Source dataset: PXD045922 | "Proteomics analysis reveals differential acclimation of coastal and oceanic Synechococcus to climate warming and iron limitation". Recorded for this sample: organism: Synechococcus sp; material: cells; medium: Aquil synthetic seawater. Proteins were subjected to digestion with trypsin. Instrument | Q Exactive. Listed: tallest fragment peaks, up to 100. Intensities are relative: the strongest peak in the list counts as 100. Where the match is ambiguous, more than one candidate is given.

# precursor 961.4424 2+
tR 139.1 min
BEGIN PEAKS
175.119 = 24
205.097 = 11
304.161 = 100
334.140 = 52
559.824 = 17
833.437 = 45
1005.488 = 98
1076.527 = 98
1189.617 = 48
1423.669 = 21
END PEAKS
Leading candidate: YSTYAM(ox)LAGDTSILDER (confidence 90%)
Modifications: oxidation on M6
Chemical formula: C82H128N20O31S
Precursor mass error: -3.8 ppm
Observed mass: 1920.870 Da
Stretches of unproven order: Y1-M6, G9-D10, T11-D15
What each peak is: 175.119 = y1; 304.161 = y2; 334.140 = b3-H2O; 833.437 = y7; 1005.488 = y9; 1076.527 = y10; 1189.617 = y11